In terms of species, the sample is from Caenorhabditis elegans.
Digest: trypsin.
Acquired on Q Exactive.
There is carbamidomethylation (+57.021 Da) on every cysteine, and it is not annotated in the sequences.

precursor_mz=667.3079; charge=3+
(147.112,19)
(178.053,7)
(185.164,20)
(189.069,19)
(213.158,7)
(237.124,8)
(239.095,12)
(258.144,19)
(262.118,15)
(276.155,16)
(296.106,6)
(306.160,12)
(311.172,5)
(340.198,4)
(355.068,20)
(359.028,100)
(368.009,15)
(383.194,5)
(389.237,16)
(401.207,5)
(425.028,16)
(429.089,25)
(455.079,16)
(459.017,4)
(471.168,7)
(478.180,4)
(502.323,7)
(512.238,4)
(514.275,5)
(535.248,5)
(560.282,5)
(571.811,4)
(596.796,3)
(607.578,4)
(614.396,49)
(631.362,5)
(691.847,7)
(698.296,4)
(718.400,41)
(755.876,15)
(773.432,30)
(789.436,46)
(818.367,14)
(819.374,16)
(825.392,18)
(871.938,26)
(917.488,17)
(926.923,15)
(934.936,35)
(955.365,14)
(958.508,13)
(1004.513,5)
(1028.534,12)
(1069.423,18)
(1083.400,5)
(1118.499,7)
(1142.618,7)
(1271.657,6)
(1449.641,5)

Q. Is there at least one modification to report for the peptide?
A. No, nothing to report.

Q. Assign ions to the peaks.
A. 147.112 is y1, 276.155 is y2, 389.237 is y3, 502.323 is y4, 631.362 is y5, 718.400 is y6, 789.436 is y7, 917.488 is y8, 1449.641 is y12, 934.936 is y16^2, 189.069 is b2, 955.365 is b8, 478.180 is b8^2, 258.144 is y2-18, 1028.534 is y9-17, 514.275 is y9-18^2

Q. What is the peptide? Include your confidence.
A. MGFSKDCEQQASEIIEK
Posterior probability: 0.99

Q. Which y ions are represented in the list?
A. y1, y2, y3, y4, y5, y6, y7, y8, y12 and y16.

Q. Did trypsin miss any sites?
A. Yes: after K5 (1 in all).

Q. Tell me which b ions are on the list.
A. b2 and b8.